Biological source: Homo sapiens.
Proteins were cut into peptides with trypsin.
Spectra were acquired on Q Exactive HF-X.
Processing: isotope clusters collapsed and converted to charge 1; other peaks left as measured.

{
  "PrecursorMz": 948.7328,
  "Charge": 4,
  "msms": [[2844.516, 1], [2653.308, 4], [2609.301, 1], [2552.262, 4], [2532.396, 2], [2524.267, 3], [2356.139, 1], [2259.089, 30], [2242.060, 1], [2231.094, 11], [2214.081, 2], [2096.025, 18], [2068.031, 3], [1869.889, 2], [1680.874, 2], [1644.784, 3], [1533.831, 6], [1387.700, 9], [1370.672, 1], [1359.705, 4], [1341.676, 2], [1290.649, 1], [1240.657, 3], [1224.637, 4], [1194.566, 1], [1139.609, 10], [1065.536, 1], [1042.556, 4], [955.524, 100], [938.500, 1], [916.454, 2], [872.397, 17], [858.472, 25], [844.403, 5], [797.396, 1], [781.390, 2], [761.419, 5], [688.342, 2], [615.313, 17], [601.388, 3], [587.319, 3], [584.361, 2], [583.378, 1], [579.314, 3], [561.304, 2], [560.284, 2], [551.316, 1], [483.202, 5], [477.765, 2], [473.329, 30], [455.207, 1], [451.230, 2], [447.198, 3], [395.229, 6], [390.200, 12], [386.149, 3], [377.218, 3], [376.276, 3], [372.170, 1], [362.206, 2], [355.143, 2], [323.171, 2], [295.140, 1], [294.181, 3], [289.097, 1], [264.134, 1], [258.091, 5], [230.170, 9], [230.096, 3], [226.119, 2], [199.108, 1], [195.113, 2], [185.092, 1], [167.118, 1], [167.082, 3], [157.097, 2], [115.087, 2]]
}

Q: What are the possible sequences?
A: [TMT6plex]-C[Carbamidomethyl]PQPC[Carbamidomethyl]PPQQC[Carbamidomethyl]QQK[TMT6plex]YPPVTPSPPC[Carbamidomethyl]QPK[TMT6plex], probability 99%

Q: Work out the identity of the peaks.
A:
int(PS-CO): 157.097
int(PS-H2O): 167.082
int(PP-CO): 167.118
int(PS): 185.092
int(PP): 195.113
int(TP): 199.108
int(PQ): 226.119
int(PC[Carbamidomethyl]-CO): 230.096
intact tag: 230.170
int(PC[Carbamidomethyl]): 258.091
int(QC[Carbamidomethyl]): 289.097
int(PPV): 294.181
int(PQP): 323.171
int(PC[Carbamidomethyl]P): 355.143
a1: 362.206
y1: 376.276
int(QPC[Carbamidomethyl]): 386.149
b1: 390.200
int(PPVT): 395.229
int(PPQQ): 451.230
y2: 473.329
int(PQPC[Carbamidomethyl]): 483.202
y8-H2O(2+): 561.304
int(PPVTPS): 579.314
y3-H2O: 583.378
y3-NH3: 584.361
a3: 587.319
y3: 601.388
b3: 615.313
y4: 761.419
a5: 844.403
y5: 858.472
b5: 872.397
y6-NH3: 938.500
y6: 955.524
y7: 1042.556
y8: 1139.609
b8: 1194.566
y9: 1240.657
y12: 1533.831
a13: 2068.031
b13: 2096.025
a14: 2231.094
b14-NH3: 2242.060
b14: 2259.089
b15: 2356.139
a17: 2524.267
b17: 2552.262
b18: 2653.308

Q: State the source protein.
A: Small proline-rich protein 2B (SPRR2B, P35325), residues 41 to 66 (other genes whose proteins hold it: 1).

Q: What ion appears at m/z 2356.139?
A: The peak at m/z 2356.139 is assigned to b15, which represents the first 15 residues (CPQPCPPQQCQQKYP), charge 1+.